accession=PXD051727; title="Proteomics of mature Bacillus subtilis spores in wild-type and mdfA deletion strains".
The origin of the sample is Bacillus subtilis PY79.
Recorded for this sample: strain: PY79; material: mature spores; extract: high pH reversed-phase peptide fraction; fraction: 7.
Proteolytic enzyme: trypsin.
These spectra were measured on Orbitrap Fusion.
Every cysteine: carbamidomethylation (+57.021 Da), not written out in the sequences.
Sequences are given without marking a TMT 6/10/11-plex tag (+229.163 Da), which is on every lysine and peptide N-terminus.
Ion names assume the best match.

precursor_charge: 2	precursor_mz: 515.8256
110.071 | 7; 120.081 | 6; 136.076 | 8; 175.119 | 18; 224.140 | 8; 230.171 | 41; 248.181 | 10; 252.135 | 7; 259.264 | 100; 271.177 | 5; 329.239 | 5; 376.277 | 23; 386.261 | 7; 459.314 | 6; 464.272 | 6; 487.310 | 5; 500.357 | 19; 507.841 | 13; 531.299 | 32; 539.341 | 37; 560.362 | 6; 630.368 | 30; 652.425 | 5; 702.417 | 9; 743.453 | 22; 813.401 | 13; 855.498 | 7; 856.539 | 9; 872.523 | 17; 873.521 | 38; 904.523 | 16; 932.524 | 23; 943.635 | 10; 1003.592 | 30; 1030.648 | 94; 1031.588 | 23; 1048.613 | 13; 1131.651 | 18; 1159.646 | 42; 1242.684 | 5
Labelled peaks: 175.12: y1, 500.36: y4, 702.42: y6, 329.24: b1, 531.30: b3, 630.37: b4, 743.45: b5, 856.54: b6, 271.18: y2-NH3, 1030.65: p, 230.17: cleaved tag
Rank 1: VSDVILR
Confidence in the match: 0.99
Modified residues: only the fixed ones
Elemental formula: C43[13C]4H84N11[15N]O13
Bond coverage: 5 of 6
Source protein: Putative sporulation hydrolase CotR (cotR, O06996)
Location: 147-153
Organism: Bacillus subtilis
Measured neutral mass: 1029.637 Da
Residues whose order the peaks leave open: S2-D3